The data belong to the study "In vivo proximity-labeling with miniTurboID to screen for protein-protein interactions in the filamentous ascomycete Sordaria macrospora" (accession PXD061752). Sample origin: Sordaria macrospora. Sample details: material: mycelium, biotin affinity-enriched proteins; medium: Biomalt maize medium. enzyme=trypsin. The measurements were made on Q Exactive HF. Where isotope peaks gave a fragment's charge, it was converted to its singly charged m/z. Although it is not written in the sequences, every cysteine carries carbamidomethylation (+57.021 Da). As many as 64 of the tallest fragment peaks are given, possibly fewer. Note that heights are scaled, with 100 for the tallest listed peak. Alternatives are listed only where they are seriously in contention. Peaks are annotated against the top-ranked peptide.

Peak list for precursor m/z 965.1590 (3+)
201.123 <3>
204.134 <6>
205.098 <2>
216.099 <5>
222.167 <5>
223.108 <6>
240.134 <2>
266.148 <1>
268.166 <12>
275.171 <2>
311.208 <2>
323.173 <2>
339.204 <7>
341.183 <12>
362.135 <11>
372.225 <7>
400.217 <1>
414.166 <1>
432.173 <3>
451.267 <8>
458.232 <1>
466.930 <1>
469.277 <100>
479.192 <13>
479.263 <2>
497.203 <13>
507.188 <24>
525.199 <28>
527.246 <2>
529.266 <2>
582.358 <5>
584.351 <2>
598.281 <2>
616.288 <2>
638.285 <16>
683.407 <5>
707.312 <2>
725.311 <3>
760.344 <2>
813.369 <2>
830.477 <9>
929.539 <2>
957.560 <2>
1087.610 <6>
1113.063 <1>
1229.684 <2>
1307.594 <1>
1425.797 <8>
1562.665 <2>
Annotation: {"469.277": "y5", "525.199": "b4", "507.188": "b4-H2O", "638.285": "b5", "497.203": "a4", "268.166": "internal-APV", "362.135": "b3", "830.477": "y8", "1425.797": "y15", "339.204": "internal-APVA", "372.225": "y4", "204.134": "y2", "1087.610": "y11", "582.358": "y6", "683.407": "y7", "216.099": "internal-SQ", "201.123": "internal-LS", "725.311": "b6", "1229.684": "y13", "323.173": "internal-PPAG", "527.246": "internal-YSYL", "275.171": "y3", "707.312": "b6-H2O", "929.539": "y9", "266.148": "internal-PPA", "414.166": "internal-YSY"}
Proposed sequence: [-17.0265]-QYSYLSQSSDAALAPVAAGTVFTLPPAGK
Confidence: almost certain, 99%
Not ruled out: n/a
Calculated monoisotopic mass: 2892.4545 Da | Precursor mass error: +0.2 ppm | Bond coverage: 15 of 28 | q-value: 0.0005 | Protein: Minor extracellular protease vpr (SMACR_06677, A0A8S8ZWB8) | Observed mass: 2892.455 Da | Order taken from the database: Q1-S3, Q7-A14, P15-V16, G19-T20, G28-K29